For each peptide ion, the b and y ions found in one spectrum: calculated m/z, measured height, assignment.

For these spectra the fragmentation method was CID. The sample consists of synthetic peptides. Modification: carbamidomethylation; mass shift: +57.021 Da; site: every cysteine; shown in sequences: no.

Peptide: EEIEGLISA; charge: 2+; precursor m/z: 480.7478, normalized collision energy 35
177.087 17 [y2+]
259.092 1 [b2+]
290.171 52 [y3+]
372.177 7 [b3+]
403.255 12 [y4+]
460.277 15 [y5+]
501.219 7 [b4+]
558.241 1 [b5+]
589.319 6 [y6+]
671.325 100 [b6+]
702.403 4 [y7+]
784.409 46 [b7+]
831.446 1 [y8+]
871.441 12 [b8+]

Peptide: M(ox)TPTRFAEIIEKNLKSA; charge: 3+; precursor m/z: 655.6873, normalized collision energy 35
249.090 8 [b2+]
302.150 1 [b5++]
305.182 4 [y3+]
330.706 5 [y6++]
346.143 1 [b3+]
395.227 4 [y7++]
411.202 4 [b7++]
418.266 2 [y4+]
447.191 2 [b4+]
451.769 10 [y8++]
475.724 17 [b8++]
508.311 20 [y9++]
532.266 32 [b9++]
532.309 32 [y5+]
588.808 12 [b10++]
603.292 12 [b5+]
608.351 10 [y11++]
660.404 7 [y6+]
717.376 4 [b12++]
750.360 4 [b6+]
774.398 15 [b13++]
789.446 30 [y7+]
810.459 13 [y14++]
821.397 15 [b7+]
830.940 22 [b14++]
858.986 65 [y15++]
894.987 100 [b15++]
902.531 21 [y8+]
909.510 6 [y16++]
938.503 35 [b16++]
950.440 41 [b8+]
1015.615 4 [y9+]
1063.524 27 [b9+]
1144.657 2 [y10+]
1176.608 9 [b10+]
1215.694 1 [y11+]
1305.651 7 [b11+]
1362.763 1 [y12+]
1433.746 1 [b12+]
1547.789 1 [b13+]
1660.873 1 [b14+]

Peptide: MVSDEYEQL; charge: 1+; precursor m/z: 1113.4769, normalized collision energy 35
318.148 1 [b3+]
389.203 1 [y3+]
433.175 4 [b4+]
552.266 9 [y4+]
562.218 9 [b5+]
681.309 4 [y5+]
725.281 30 [b6+]
796.336 7 [y6+]
854.324 58 [b7+]
883.368 29 [y7+]
982.382 100 [b8+]
982.436 100 [y8+]

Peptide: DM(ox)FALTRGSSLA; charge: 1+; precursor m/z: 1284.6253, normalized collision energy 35
410.138 1 [b3+]
434.225 1 [y5+]
481.175 1 [b4+]
590.326 4 [y6+]
594.259 1 [b5+]
691.373 1 [y7+]
695.307 1 [b6+]
804.457 2 [y8+]
851.408 3 [b7+]
875.495 2 [y9+]
908.429 1 [b8+]
995.461 2 [b9+]
1022.563 6 [y10+]
1082.494 2 [b10+]
1169.598 100 [y11+]
1195.578 16 [b11+]

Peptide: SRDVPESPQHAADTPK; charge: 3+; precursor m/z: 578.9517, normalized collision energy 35
173.110 1 [y3++]
180.087 1 [b3++]
244.140 9 [b2+]
244.166 9 [y2+]
266.142 1 [y5++]
278.148 1 [b5++]
342.669 1 [b6++]
345.213 30 [y3+]
359.167 7 [b3+]
370.190 12 [y7++]
386.185 3 [b7++]
434.220 4 [y8++]
434.712 4 [b8++]
458.236 14 [b4+]
460.240 3 [y4+]
482.746 21 [y9++]
498.741 2 [b9++]
526.262 74 [y10++]
531.277 12 [y5+]
555.289 2 [b5+]
567.270 54 [b10++]
590.783 1 [y11++]
602.314 35 [y6+]
602.789 35 [b11++]
638.307 7 [b12++]
639.310 10 [y12++]
684.331 86 [b6+]
688.844 6 [y13++]
695.821 100 [b13++]
739.373 28 [y7+]
746.345 20 [b14++]
746.357 20 [y14++]
771.363 37 [b7+]
794.871 3 [b15++]
867.432 4 [y8+]
868.416 3 [b8+]
964.485 7 [y9+]
996.474 16 [b9+]
1051.517 1 [y10+]
1133.533 1 [b10+]
1180.559 1 [y11+]
1204.571 1 [b11+]
1275.608 1 [b12+]
1277.612 1 [y12+]
1390.635 1 [b13+]

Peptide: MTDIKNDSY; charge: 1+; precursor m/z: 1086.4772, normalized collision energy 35
348.122 23 [b3+]
384.140 1 [y3+]
461.206 34 [b4+]
498.183 4 [y4+]
589.301 12 [b5+]
626.278 76 [y5+]
703.344 41 [b6+]
739.362 100 [y6+]
818.371 97 [b7+]
854.389 30 [y7+]
905.403 64 [b8+]
955.437 6 [y8+]

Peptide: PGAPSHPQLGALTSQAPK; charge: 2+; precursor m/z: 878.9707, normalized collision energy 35
315.203 4 [y3+]
323.171 2 [b4+]
410.203 2 [b5+]
443.233 4 [b9++]
443.261 4 [y4+]
493.287 1 [y10++]
507.262 1 [b11++]
530.293 6 [y5+]
547.262 38 [b6+]
557.317 1 [y11++]
605.843 3 [y12++]
614.328 2 [b13++]
631.341 7 [y6+]
644.315 5 [b7+]
674.373 6 [y13++]
717.889 3 [y14++]
721.873 3 [b15++]
744.425 7 [y7+]
757.392 18 [b16++]
766.415 44 [y15++]
772.374 10 [b8+]
801.934 19 [y16++]
805.918 2 [b17++]
815.462 18 [y8+]
830.444 8 [y17++]
872.484 7 [y9+]
885.458 2 [b9+]
942.479 6 [b10+]
985.568 10 [y10+]
1013.516 8 [b11+]
1113.626 13 [y11+]
1126.600 10 [b12+]
1210.679 100 [y12+]
1227.648 8 [b13+]
1314.680 4 [b14+]
1347.738 6 [y13+]
1434.770 3 [y14+]
1442.739 8 [b15+]
1513.776 37 [b16+]
1531.823 1 [y15+]
1610.828 1 [b17+]
1659.881 1 [y17+]

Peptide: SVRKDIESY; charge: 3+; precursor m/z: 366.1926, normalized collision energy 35
172.108 1 [b3++]
182.081 19 [y1+]
187.108 2 [b2+]
236.156 1 [b4++]
269.113 6 [y2+]
293.669 1 [b5++]
343.209 1 [b3+]
350.211 2 [b6++]
398.156 1 [y3+]
414.732 14 [b7++]
455.735 3 [y7++]
458.248 100 [b8++]
471.304 1 [b4+]
505.269 1 [y8++]
511.240 1 [y4+]
586.331 1 [b5+]
626.267 1 [y5+]
699.415 1 [b6+]
754.362 1 [y6+]
828.457 1 [b7+]